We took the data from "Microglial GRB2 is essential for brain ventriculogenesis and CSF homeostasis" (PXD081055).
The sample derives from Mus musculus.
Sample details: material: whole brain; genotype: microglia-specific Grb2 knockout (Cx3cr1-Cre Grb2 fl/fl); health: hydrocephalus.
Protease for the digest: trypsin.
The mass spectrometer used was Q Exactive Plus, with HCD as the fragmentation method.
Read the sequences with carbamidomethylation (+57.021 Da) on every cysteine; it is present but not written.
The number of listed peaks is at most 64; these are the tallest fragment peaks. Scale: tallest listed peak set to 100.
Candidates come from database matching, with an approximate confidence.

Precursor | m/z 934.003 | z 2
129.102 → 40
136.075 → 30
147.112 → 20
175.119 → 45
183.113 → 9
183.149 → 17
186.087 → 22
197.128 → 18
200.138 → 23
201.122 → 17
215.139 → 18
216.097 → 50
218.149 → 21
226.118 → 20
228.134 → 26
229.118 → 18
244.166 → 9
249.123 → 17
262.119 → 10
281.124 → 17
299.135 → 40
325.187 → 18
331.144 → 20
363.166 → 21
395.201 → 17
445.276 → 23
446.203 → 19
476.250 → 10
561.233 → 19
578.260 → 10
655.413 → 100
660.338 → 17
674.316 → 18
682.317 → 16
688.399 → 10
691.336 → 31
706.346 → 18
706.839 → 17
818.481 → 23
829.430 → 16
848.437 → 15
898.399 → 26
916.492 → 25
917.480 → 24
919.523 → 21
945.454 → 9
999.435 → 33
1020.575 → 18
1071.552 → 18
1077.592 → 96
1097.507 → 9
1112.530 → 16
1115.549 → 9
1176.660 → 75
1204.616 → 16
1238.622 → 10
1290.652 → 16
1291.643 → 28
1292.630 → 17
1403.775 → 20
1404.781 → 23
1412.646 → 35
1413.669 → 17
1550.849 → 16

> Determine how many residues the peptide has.
Length: 17 residues.

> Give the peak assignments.
y1-H2O	129.102
Imm-Y	136.075
y1	147.112
y2-H2O	200.138
y2-NH3	201.122
b2	216.097
y2	218.149
int NI	228.134
int TF	249.123
int FN	262.119
b3-H2O	299.135
int PIN	325.187
int TFN	363.166
y4	445.276
b4-H2O	446.203
int TFNI	476.250
b5-NH3	561.233
b5	578.260
y6	655.413
b6-NH3	674.316
b6	691.336
y7	818.481
b8-H2O	829.430
y8	919.523
y9	1020.575
y10	1077.592
y11	1176.660
b12-H2O	1291.643
b12-NH3	1292.630
y13	1403.775
y13 isotope	1404.781
y14	1550.849

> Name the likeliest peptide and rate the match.
1. NTTFNIVGTTYPINLAK (prob. 0.99)

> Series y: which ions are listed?
y1, y2, y4, y6, y7, y8, y9, y10, y11, y13 and y14.